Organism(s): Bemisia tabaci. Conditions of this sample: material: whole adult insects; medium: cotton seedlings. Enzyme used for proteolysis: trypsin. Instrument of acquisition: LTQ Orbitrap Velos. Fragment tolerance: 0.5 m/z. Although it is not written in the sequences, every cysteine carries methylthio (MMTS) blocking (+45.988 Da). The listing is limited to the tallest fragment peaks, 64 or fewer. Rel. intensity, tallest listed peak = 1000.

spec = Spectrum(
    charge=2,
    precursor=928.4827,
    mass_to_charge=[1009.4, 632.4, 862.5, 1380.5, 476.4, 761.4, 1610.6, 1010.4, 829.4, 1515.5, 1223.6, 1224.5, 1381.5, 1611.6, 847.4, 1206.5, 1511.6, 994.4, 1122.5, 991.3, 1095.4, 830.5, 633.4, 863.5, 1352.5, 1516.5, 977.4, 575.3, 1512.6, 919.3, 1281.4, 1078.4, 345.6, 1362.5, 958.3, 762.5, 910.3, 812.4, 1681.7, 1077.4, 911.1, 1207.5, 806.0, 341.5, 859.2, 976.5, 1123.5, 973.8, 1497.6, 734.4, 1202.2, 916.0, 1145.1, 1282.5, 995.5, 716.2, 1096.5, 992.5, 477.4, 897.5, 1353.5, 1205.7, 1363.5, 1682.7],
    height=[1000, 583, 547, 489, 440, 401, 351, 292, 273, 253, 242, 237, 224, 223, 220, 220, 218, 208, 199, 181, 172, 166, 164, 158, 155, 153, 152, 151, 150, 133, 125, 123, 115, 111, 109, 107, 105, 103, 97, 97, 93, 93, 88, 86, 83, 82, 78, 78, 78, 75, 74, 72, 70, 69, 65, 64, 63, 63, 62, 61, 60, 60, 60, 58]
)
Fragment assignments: 476.4 y4, 477.4 y4 13C, 575.3 y5, 632.4 y6, 716.2 b6-H2O, 734.4 b6, 761.4 y7, 762.5 y7 13C, 829.4 b7-H2O, 847.4 b7, 862.5 y8, 863.5 y8 13C, 919.3 parent-H2O++, 976.5 b8-H2O, 977.4 b8-NH3, 991.3 y9-H2O, 994.4 b8, 995.5 b8 13C, 1009.4 y9, 1010.4 y9 13C, 1077.4 b9-H2O, 1078.4 b9-NH3, 1095.4 b9, 1096.5 b9 13C, 1122.5 y10, 1123.5 y10 13C, 1205.7 y11-H2O, 1206.5 b10-H2O or y11-NH3, 1223.6 y11, 1281.4 b11, 1282.5 b11 13C, 1352.5 y12, 1353.5 y12 13C, 1362.5 b12-H2O, 1380.5 b12, 1381.5 b12 13C, 1497.6 y13-H2O, 1511.6 b13, 1512.6 b13 13C, 1515.5 y13, 1516.5 y13 13C, 1610.6 b14, 1611.6 b14 13C, 1681.7 b15, 1682.7 b15 13C
Likeliest peptide: NLIYETLFTEGVMVAR
Posterior probability: 99%
Modifications: none
Chemical formula: C84H134N20O25S
Mass error: -2.2 ppm
Explained intensity: 83%
Bond coverage: 13 of 15
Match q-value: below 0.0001
Protein: Plectin/eS10 N-terminal domain-containing protein (BEMITA_LOCUS1296, A0A9N9ZXQ0)
Position in protein: 27-42
Protein's organism: Bemisia tabaci
Neutral mass: 1854.951 Da